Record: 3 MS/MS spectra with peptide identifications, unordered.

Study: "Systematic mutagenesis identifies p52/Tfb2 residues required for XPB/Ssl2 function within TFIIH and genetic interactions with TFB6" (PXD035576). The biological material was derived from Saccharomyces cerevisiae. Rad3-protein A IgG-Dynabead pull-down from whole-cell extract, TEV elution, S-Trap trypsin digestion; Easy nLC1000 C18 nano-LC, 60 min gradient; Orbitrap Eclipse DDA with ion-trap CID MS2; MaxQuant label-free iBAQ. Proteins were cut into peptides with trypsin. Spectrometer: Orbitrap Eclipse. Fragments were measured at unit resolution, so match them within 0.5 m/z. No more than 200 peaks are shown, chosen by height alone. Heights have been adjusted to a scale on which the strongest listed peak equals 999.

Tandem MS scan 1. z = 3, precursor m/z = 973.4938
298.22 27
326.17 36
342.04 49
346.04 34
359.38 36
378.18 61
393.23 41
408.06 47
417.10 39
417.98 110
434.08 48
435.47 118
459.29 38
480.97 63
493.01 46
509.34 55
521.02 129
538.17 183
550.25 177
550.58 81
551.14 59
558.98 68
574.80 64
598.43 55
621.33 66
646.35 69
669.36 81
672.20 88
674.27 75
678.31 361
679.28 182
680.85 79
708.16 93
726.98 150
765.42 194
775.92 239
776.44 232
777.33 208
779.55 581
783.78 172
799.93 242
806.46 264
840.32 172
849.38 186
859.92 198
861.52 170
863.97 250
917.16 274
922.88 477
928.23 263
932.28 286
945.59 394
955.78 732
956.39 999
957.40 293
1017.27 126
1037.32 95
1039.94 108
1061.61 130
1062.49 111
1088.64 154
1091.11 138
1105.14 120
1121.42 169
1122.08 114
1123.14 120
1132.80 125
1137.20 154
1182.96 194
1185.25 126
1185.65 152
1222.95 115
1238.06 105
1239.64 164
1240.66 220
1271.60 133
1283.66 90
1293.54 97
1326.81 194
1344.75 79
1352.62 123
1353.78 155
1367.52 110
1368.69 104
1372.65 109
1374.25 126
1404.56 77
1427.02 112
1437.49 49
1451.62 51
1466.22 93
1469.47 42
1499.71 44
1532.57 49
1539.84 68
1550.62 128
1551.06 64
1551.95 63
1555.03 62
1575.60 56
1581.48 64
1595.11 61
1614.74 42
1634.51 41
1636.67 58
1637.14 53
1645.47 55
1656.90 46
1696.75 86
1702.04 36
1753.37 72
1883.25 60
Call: QAAGNLISQGIDALVVCGGDGSLTGADLFR
Match probability: 90%
Competing matches: -
Marked peaks:
435.47  y3
538.17  b6-NH3
550.25  y4
621.33  y5
678.31  y6
679.28  y6 13C
775.92  b16++
779.55  y7
783.78  y16++
840.32  y17++
1061.61  b23-H2O++
1121.42  b24++
1182.96  y24++
1185.25  b26++
1239.64  b13
1352.62  b14
1372.65  b29++
1451.62  b15
1550.62  b16

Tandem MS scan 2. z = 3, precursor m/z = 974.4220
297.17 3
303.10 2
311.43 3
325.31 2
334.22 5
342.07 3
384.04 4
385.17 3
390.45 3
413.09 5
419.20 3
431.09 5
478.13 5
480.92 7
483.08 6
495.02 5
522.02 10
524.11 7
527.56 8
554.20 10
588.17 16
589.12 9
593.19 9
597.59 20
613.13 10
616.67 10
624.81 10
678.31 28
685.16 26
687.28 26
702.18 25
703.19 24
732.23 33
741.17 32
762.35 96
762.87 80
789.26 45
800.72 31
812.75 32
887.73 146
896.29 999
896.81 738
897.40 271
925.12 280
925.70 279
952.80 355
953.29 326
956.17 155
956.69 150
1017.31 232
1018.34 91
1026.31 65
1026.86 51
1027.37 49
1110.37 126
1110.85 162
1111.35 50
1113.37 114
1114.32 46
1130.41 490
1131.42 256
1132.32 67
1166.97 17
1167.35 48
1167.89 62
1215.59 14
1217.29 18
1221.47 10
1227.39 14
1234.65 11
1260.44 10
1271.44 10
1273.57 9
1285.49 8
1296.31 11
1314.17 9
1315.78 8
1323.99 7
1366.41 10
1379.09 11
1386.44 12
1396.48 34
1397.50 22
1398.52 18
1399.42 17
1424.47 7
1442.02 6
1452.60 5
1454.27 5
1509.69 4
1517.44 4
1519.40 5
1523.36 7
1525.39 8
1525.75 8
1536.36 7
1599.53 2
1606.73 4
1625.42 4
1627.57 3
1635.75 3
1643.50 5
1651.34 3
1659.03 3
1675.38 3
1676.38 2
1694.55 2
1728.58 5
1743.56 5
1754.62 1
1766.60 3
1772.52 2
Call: SQDQENPAFLPGTNNNSNSNNNSSNEK
Match probability: 90%
Competing matches: -
Formula: C115H177N39O51
Mass error: -0.5 ppm
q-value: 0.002
Marked peaks:
678.31  y6
685.16  b6-NH3
702.18  b6
887.73  y17-H2O++ or y17-NH3++
896.29  y17++
952.80  y18++
956.17  b18-H2O++
1017.31  b9
1018.34  b9 13C
1026.31  y19++
1110.85  y21++
1113.37  b10-NH3 or b21-H2O++
1130.41  b10
1131.42  b10 13C
1167.89  y22++

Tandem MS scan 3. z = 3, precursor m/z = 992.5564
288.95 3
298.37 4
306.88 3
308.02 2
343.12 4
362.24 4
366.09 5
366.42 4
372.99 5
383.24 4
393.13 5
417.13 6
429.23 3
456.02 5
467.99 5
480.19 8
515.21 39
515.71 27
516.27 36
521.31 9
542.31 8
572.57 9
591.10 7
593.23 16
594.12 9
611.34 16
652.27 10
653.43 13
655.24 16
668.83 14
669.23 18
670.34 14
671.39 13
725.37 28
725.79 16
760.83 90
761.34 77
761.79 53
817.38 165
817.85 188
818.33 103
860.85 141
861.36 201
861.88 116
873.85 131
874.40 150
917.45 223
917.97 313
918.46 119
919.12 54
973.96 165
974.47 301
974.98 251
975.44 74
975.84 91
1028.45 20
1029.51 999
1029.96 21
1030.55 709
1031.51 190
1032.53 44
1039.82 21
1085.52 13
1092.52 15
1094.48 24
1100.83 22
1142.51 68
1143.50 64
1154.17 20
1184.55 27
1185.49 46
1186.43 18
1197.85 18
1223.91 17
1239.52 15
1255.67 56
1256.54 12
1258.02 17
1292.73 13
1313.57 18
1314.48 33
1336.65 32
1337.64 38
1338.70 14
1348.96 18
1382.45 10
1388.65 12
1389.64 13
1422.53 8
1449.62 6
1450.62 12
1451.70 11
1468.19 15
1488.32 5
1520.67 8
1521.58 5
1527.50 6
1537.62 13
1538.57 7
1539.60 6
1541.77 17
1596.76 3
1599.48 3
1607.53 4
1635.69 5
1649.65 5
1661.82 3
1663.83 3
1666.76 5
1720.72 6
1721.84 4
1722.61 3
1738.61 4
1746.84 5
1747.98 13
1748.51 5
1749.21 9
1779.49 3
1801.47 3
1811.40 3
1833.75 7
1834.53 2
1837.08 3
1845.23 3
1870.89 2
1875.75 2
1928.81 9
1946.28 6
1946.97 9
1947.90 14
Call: SIPEAIYEYIILMIAILPPANVASFVK
Match probability: 90%
Competing matches: -
Formula: C143H227N29O37S
Mass error: -0.7 ppm
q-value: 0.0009
Marked peaks:
515.21  y10++
817.38  y8-H2O
861.36  b15++
917.97  b16++
974.47  b17++
1029.51  y10
1142.51  y11
1255.67  y12
1256.54  y12 13C